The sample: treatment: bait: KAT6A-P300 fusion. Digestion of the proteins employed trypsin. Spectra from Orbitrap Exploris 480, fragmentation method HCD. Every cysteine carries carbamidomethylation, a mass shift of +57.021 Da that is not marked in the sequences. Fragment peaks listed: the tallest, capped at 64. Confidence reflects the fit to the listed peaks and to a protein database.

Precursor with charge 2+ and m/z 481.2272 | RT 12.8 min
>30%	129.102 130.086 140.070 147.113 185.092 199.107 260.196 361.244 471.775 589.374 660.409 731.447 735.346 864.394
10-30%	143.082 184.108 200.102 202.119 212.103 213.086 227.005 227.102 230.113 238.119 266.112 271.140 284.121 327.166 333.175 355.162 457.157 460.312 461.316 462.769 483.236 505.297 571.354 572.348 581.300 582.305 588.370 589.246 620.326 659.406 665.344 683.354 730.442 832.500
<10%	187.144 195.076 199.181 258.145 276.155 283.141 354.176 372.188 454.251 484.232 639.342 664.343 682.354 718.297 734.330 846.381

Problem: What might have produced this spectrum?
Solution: PEDDTKEK
Conf.: 0.99

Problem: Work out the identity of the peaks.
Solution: 129.102: y1-H2O, 130.086: y1-NH3, 147.113: y1, 199.107: a2, 227.102: b2, 258.145: y2-H2O, 276.155: y2, 457.157: b4, 505.297: y4, 620.326: y5, 735.346: y6, 846.381: y7-H2O, 864.394: y7

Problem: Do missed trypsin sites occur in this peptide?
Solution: Missed cleavages: 1; C-terminal to K6.